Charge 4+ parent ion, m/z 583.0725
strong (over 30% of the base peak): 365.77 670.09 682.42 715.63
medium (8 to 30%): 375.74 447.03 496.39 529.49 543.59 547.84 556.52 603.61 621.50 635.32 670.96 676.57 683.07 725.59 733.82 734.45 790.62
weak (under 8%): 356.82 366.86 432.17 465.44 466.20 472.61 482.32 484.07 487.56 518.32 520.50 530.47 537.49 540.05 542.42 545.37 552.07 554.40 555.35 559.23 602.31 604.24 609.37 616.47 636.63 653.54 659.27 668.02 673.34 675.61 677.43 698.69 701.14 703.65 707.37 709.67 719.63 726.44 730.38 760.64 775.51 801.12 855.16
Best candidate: KVAAGH[Carbamidomethyl]ELQPLAIVDQRPSSR
Posterior probability: 0.30
Runners-up: K[Carbamidomethyl]VAAGHELQPLAIVDQRPSSR 0.25; [Carbamidomethyl]-KVAAGHELQPLAIVDQRPSSR 0.05; KVAAGHE[Carbamidomethyl]LQPLAIVDQRPSSR 0.05
The site of the modification is ambiguous.
Measured neutral mass: 2328.261 Da
Peak assignments for the first candidate: 365.77 -> y6 2+, 375.74 -> b7 2+, 447.03 -> y12 3+, 496.39 -> b9 2+, 529.49 -> y9 2+, 602.31 -> y5, 621.50 -> y11 2+ or b6, 635.32 -> y16 3+, 670.09 -> y12 2+, 730.38 -> y6, 733.82 -> y13 2+ or b14-H2O 2+, 790.62 -> y14 2+

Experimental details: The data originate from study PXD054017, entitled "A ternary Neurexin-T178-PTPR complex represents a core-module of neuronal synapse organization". Species listed for the study: Mus musculus and Rattus norvegicus. Experimental condition: material: brain membrane fraction; treatment: affinity purification with anti-GBRG2; method: Orbitrap Elite, CID top10. Proteins were subjected to digestion with trypsin. Fragmentation used: CID. Low-resolution MS/MS; allow 0.5 m/z on fragment masses.